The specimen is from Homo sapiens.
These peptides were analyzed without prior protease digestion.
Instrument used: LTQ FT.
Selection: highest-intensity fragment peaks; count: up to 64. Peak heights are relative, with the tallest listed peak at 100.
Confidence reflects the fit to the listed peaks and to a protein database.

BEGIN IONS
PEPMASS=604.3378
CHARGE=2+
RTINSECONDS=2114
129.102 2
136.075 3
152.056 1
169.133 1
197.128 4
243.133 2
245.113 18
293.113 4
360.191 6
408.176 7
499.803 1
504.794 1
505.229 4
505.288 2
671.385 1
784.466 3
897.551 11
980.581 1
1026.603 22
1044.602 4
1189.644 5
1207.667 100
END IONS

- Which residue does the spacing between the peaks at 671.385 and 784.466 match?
  The residue matching the gap of 113.081 is leucine or isoleucine (L/I), residue mass 113.084.

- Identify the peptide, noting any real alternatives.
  {"KEREKILEY": "99%"}

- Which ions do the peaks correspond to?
  Y immonium 136.075; y2-H2O 293.113; b8-H2O++ 504.794; b8-NH3++ 505.288; b5 671.385; b6 784.466; b7 897.551; b8 1026.603; prec 1207.667

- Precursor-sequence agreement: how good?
  The error is +0.2 ppm, given a calculated m/z of 604.3377.